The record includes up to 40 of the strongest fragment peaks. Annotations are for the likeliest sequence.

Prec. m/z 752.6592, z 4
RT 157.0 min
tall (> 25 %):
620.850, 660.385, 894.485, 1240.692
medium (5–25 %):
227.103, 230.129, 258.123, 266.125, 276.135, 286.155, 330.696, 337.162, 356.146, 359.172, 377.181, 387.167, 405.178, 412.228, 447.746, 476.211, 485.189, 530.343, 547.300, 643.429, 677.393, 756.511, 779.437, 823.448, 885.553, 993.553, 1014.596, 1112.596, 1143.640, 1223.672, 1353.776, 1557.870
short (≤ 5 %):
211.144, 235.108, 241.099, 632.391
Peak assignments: 530.34 is y4, 643.43 is y5, 756.51 is y6, 885.55 is y7, 1014.60 is y8, 1143.64 is y9, 1240.69 is y10, 620.85 is y10^2, 1353.78 is y11, 677.39 is y11^2, 1557.87 is y13, 779.44 is y13^2, 266.13 is b3, 337.16 is b4, 547.30 is b6, 660.39 is b7, 330.70 is b7^2, 823.45 is b8, 412.23 is b8^2, 894.49 is b9, 447.75 is b9^2, 993.55 is b10, 1223.67 is y10-17, 632.39 is a7, 211.14 is internal PI, 227.10 is internal PE, 230.13 is internal WA-28, 235.11 is internal YA, 258.12 is internal WA, 276.14 is internal AGF, 286.16 is internal VW, 356.15 is internal PEE, 387.17 is internal WAE, 405.18 is internal EAGF, 485.19 is internal PEEE
Best match: GHAAPILYAVWAEAGFLPEEELLNLRK (99%)
Modified residues: none
Formula: C141H215N35O38
Cleavages seen: 16 of 26
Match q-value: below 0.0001
Taxon: Felis catus
Neutral mass: 3006.608 Da
Order not shown by the fragments: G1-A3, P5-I6, W11-A14, G15-F16, N24-K27

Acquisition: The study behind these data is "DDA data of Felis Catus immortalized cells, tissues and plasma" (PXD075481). Derived from Felis catus. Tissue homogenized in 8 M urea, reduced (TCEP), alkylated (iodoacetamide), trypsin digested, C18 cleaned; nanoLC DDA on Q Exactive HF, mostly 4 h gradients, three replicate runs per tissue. Experimental condition: material: brain tissue; health: healthy. Enzymatic digestion was performed using trypsin. Fragmentation: HCD; instrument: Q Exactive HF.